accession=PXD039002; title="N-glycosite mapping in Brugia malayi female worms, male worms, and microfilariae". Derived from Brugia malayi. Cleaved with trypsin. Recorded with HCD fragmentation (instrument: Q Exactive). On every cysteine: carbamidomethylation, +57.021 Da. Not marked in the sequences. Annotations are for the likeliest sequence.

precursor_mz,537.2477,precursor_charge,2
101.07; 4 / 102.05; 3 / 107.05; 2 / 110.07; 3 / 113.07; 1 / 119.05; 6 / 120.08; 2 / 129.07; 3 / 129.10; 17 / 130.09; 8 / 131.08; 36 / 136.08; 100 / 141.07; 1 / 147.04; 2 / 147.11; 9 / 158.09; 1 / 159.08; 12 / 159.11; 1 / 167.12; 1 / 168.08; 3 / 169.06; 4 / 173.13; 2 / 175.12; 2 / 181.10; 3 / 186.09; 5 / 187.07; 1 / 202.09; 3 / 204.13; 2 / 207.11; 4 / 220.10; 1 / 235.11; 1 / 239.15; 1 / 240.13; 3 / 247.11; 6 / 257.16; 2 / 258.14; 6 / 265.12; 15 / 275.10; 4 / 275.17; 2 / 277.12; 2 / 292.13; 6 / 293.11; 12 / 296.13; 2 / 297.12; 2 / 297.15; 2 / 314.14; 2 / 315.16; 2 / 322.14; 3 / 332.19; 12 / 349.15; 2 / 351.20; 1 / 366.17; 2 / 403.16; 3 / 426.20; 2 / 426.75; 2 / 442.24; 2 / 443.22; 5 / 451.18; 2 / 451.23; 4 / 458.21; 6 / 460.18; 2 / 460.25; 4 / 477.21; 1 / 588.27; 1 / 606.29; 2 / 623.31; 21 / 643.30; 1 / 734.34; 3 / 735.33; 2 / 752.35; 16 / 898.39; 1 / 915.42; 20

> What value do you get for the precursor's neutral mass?
1072.481 Da, the result of (m/z minus 1.00728) times 2.

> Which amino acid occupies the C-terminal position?
K, lysine.

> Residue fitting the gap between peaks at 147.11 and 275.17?
The step is 128.06; glutamine (Q) has residue mass 128.06 and matches it.

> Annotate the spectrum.
y1 147.11, y2 275.17, y3 332.19, y4 460.25, y5 623.31, y6 752.35, y7 915.42, y7 2+ 458.21, b2 159.08, b3 322.14, b4 451.18, y1-H2O 129.10, y1-NH3 130.09, y2-H2O 257.16, y2-NH3 258.14, y3-NH3 315.16, y4-H2O 442.24, y4-NH3 443.22, y5-NH3 606.29, y6-H2O 734.34, y6-NH3 735.33, y7-NH3 898.39, b2-H2O 141.07, a2 131.08, int(QG-CO) 158.09, int(QG) 186.09, int(AY-CO) 207.11, int(AY) 235.11, int(YE-CO) 265.12, int(YE-H2O) 275.10, int(YQ) 292.13, int(YE) 293.11, int(QGQ) 314.14, int(YQG) 349.15, int(YQGQ) 477.21, immonium Q 101.07, immonium E 102.05, immonium Y 136.08

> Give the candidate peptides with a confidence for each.
#1 SAYEYQGQK - 99%

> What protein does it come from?
Multifunctional fusion protein (Bma-alh-6, A0A0J9Y7J2), residues 346 to 354.